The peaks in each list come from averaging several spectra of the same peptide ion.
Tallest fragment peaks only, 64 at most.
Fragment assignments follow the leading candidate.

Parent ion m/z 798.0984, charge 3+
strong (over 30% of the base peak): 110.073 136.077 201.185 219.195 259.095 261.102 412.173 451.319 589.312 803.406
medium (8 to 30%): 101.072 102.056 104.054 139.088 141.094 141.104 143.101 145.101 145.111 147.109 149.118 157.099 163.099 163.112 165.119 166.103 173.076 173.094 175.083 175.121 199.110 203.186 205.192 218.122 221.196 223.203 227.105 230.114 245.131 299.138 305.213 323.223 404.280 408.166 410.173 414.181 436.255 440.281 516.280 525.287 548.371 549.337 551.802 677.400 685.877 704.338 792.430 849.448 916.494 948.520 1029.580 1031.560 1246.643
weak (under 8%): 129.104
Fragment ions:
175.121,y1
589.312,y5
704.338,y6
803.406,y7
916.494,y8
1029.580,y9
436.255,b1
549.337,b2
677.400,b4
792.430,b5
849.448,b6
948.520,b7
1031.560,b8-H2O
1246.643,b11-H2O
230.114,internal-TAG
104.054,Imm-M
305.213,tag ion
Match: [iTRAQ8plex]-MLGADGVTAGSVLLVDSVNNR 0.99
Modified residues: an iTRAQ 8-plex tag on the N-terminus; Monoisotopic mass: 2391.2735 Da; Explained intensity: 26%; Backbone bonds with an ion: 12 of 20; Species: Escherichia coli

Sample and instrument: Organism: Escherichia coli. Fragmentation method: HCD.